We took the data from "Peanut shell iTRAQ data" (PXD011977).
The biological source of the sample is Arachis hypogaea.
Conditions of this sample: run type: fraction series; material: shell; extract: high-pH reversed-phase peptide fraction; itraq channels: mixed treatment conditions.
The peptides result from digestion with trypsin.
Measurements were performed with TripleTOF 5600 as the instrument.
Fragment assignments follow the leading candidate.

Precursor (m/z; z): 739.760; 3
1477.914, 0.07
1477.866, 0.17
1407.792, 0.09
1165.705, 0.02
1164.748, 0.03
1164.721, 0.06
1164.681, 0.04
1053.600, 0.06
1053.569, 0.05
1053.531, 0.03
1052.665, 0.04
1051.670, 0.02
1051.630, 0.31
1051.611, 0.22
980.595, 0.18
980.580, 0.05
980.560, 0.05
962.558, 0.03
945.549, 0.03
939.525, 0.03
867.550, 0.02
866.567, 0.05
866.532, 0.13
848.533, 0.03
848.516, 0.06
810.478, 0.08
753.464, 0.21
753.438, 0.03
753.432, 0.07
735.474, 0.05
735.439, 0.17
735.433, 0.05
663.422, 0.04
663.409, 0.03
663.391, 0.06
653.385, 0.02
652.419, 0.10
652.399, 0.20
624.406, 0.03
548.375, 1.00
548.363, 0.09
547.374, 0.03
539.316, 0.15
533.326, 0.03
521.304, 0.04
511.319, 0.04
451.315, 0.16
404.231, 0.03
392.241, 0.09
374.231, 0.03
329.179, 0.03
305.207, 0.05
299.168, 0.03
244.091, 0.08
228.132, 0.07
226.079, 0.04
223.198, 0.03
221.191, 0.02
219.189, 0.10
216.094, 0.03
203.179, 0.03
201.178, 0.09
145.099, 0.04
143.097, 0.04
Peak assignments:
NE internal 244.09
b1 392.24
y1 451.32
a2 511.32
b2-H2O 521.30
b2 539.32
y2 548.38
a3 624.41
b3 652.40
y3 663.39
b4-H2O 735.43
b4 753.44
y4 810.48
b5-H2O 848.52
b5 866.53
y5 939.53
b6-H2O 962.56
b6 980.58
b7 1051.61
y6 1053.57
b8 1164.68
b10 1407.79
Best match: (+304.21)-SFLTLNALNEFDPK(+304.21) - very high, 99%
Modified residues: an iTRAQ 8-plex tag on the N-terminus and an iTRAQ 8-plex tag on K14 | Elemental formula: C88[13C]14H161N23[15N]2O29 | Source protein: Eukaryotic translation initiation factor 3 subunit D (Ahy_A10g051089, A0A444WYH7) | Residues whose order the peaks leave open: none